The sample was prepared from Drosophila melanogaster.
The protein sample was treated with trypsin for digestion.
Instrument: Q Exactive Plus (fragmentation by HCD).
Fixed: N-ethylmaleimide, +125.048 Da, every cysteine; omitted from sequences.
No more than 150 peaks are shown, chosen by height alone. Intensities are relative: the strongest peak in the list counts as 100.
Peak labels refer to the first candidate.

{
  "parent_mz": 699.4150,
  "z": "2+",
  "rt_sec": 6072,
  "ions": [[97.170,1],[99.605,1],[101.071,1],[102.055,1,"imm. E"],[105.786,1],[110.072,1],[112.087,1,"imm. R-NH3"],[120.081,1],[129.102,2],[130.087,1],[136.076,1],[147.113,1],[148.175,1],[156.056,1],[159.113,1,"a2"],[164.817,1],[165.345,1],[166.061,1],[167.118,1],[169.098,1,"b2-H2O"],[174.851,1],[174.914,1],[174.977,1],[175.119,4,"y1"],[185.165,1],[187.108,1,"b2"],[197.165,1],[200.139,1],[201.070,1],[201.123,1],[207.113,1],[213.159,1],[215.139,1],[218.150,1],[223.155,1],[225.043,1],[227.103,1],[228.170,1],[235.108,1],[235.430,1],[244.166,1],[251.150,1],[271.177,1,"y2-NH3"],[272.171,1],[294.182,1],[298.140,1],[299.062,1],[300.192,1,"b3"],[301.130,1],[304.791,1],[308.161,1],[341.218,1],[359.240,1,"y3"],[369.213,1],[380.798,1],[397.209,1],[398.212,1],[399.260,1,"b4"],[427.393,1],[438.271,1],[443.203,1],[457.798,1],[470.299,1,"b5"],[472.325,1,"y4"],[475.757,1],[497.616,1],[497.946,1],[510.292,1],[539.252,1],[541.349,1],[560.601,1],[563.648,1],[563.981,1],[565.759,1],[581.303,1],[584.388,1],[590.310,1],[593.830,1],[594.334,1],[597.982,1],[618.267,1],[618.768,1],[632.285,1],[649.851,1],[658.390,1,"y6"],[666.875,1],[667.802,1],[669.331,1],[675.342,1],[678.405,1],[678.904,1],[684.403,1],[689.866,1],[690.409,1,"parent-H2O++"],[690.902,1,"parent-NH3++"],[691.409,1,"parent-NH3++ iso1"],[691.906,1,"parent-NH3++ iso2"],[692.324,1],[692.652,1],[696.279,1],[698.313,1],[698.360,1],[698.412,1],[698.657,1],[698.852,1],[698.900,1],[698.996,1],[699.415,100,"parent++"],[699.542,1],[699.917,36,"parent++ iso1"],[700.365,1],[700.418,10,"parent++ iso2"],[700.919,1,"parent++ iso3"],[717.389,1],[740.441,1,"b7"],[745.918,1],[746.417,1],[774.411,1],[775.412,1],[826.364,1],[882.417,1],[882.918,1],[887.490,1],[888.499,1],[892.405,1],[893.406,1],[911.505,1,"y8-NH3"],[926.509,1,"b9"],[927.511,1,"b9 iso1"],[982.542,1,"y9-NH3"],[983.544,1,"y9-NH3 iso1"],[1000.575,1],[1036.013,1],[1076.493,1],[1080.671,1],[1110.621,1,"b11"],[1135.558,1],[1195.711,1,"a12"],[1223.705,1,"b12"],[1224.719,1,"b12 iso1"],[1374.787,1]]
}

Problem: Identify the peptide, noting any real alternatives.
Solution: SVLVANRGEIAIR (secure, 99%)

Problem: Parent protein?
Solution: Pyruvate carboxylase (Pcb, Q0E9E2), residues 41 to 53.

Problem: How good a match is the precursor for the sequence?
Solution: The expected m/z is 699.4148, making the error +0.3 ppm.

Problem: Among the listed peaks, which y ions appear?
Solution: y1, y3, y4 and y6.